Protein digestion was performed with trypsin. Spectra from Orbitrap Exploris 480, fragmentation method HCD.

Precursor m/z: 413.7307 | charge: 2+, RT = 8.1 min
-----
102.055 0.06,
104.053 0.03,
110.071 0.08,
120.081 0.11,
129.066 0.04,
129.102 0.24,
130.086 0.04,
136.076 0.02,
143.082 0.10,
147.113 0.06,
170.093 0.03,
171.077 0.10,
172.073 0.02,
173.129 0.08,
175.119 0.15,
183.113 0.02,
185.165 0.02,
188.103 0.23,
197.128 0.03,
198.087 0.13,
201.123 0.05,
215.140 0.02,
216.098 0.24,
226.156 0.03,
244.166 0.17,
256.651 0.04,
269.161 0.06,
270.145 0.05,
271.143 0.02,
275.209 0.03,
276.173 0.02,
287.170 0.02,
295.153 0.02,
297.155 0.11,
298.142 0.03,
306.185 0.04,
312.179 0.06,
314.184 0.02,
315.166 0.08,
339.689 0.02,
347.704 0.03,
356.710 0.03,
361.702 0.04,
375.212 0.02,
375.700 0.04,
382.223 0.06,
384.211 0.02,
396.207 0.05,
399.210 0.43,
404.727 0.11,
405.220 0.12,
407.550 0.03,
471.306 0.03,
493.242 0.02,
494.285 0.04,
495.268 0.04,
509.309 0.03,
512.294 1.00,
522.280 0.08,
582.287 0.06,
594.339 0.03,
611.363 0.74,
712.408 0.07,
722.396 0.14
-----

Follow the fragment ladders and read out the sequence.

A precursor at m/z 413.7307 with charge 2+ means a neutral mass of 825.447 Da.

y ladder as read from the C-terminus, with water plus a proton (19.018) as the base:
y1 175.119: +156.101 = R
y2 312.179: +137.060 = H
y3 399.210: +87.031 = S
y4 512.294: +113.084 = L/I
y5 611.363: +99.069 = V
y6 712.408: +101.045 = T
Intact peptide (MH+) less the final y ion: 114.05 = N

b series | from N-terminus | start H+ (1.007):
b2 216.098: +215.091 = a gap that may be N + T, or Q + S (this step gives no order)
b3 315.166: +99.068 = V

The spectrum matches NTVLSHR, whose calculated mass is 825.446 Da. The steps do not tell L from I, so the letters chosen there are not shown by the ladders.

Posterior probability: 0.99
Identified fragments:
  175.119 y1
  312.179 y2
  399.210 y3
  512.294 y4
  256.651 y4++
  611.363 y5
  306.185 y5++
  712.408 y6
  356.710 y6++
  216.098 b2
  315.166 b3
  295.153 y2-NH3
  494.285 y4-H2O
  495.268 y4-NH3
  594.339 y5-NH3
  347.704 y6-H2O++
  198.087 b2-H2O
  297.155 b3-H2O
  298.142 b3-NH3
  188.103 a2
  287.170 a3
  404.727 parent-H2O++
  405.220 parent-NH3++
  173.129 int TV-CO
  183.113 int TV-H2O
  201.123 int TV
  110.071 imm H